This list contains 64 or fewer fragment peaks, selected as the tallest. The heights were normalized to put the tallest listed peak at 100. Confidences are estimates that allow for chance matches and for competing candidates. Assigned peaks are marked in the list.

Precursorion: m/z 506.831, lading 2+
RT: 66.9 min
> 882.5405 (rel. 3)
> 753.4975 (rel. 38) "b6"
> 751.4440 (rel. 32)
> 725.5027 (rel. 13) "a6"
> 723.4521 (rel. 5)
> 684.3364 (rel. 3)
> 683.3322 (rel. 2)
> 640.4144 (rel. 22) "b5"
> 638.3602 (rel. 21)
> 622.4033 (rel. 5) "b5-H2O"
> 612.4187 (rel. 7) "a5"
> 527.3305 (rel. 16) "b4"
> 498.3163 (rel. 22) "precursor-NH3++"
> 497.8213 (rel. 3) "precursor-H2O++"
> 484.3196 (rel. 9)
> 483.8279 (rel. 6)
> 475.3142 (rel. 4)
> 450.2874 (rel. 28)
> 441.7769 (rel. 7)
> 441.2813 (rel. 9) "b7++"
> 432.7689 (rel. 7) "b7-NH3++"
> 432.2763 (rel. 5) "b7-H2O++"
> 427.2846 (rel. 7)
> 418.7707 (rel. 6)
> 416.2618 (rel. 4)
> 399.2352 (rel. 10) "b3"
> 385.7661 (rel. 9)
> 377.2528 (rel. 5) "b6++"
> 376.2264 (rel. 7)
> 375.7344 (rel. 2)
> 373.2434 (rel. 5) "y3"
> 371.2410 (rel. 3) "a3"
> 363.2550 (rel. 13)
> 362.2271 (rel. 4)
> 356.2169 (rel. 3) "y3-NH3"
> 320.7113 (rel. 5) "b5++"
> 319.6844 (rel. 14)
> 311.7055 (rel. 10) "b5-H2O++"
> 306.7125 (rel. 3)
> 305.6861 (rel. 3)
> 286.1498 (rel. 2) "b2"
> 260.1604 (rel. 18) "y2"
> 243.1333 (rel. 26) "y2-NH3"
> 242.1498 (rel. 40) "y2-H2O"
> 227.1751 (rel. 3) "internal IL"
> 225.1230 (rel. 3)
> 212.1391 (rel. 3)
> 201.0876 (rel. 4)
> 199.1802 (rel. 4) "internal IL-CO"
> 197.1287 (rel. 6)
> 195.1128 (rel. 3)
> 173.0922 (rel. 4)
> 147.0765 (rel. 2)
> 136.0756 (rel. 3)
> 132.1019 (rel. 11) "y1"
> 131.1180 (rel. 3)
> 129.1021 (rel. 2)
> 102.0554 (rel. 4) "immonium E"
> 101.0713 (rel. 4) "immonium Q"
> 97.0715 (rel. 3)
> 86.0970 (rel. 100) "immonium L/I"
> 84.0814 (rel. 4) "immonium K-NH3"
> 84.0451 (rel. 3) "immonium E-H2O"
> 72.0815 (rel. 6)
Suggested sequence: REIKILQL
Conf.: 99%
Modifications: none | Calculated mass: 1011.6441 Da | Backbone bonds with an ion: 6 of 7 | From protein: Cyclin-dependent kinase 9 (CDK9, P50750) | Residues: 65-72 | Organism: Homo sapiens | Observed mass: 1011.647 Da | Order not shown by the fragments: R1-E2

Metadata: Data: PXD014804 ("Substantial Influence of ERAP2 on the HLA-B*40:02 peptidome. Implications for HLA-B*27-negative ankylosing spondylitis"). Sampled organism(s): Homo sapiens. Sample details: strain: HMy2.C1R transfected with HLA-B*40:02; material: B lymphoblastoid cells; extract: HLA class I-bound peptides (W6/32 immunoaffinity, acid elution). Protease treatment was omitted before the peptides were measured. MS2 spectra: HCD, acquired on Q Exactive.